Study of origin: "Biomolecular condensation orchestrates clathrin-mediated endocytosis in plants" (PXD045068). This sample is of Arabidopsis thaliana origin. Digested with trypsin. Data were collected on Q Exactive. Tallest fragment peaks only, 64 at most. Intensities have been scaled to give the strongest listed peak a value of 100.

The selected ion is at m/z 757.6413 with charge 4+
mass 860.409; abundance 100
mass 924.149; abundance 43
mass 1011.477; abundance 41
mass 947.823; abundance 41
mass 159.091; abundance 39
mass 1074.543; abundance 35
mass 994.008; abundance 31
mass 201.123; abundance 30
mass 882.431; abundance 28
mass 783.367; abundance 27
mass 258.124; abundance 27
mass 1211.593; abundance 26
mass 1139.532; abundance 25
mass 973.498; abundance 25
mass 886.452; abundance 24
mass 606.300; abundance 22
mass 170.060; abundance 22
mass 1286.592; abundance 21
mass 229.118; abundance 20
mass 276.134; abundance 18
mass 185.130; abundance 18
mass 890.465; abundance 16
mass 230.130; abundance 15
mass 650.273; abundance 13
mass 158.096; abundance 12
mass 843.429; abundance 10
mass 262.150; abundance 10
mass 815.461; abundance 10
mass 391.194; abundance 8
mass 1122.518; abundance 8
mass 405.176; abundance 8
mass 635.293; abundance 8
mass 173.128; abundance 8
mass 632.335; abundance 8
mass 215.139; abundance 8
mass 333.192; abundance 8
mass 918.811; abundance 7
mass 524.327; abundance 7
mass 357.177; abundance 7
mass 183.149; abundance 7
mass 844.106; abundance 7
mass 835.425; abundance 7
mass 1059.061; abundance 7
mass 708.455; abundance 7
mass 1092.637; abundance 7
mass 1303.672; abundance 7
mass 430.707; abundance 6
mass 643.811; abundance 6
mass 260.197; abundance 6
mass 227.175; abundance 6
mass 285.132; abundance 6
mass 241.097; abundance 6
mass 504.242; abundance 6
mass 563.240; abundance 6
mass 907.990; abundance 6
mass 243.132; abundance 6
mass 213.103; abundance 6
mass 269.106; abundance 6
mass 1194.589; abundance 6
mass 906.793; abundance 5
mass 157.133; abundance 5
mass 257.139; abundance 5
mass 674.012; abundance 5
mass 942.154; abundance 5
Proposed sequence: WAIENLADKGDTIYIIHTLPLSGDESR, probability 99%
Chemical formula: C135H211N35O44 | Monoisotopic mass: 3026.5349 Da | Precursor error: +0.4 ppm | Bond coverage: 14 of 26 | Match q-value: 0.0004 | Precursor neutral mass: 3026.536 Da | Residues whose order the peaks leave open: N5-K9, G10-D11, T12-I16, P20-L21, G23-D24, S26-R27
Assignments: 157.133 [int(AI-28)] | 159.091 [W immonium] | 173.128 [int(LS-28)] | 185.130 [int(AI)] | 201.123 [int(LS)] | 215.139 [int(TI)] | 227.175 [int(II)] | 230.130 [a2] | 243.132 [int(IE)] | 258.124 [b2] | 262.150 [y2] | 357.177 [int(IEN)] | 391.194 [y3] | 430.707 [y8^2] | 563.240 [y5] | 606.300 [y11^2] | 650.273 [y6] | 843.429 [y23^3] | 860.409 [y8] | 886.452 [y24^3] | 907.990 [y16^2] | 924.149 [y25^3] | 947.823 [y26^3] | 973.498 [y9] | 994.008 [y18^2] | 1074.543 [y10] | 1194.589 [y11-17] | 1211.593 [y11]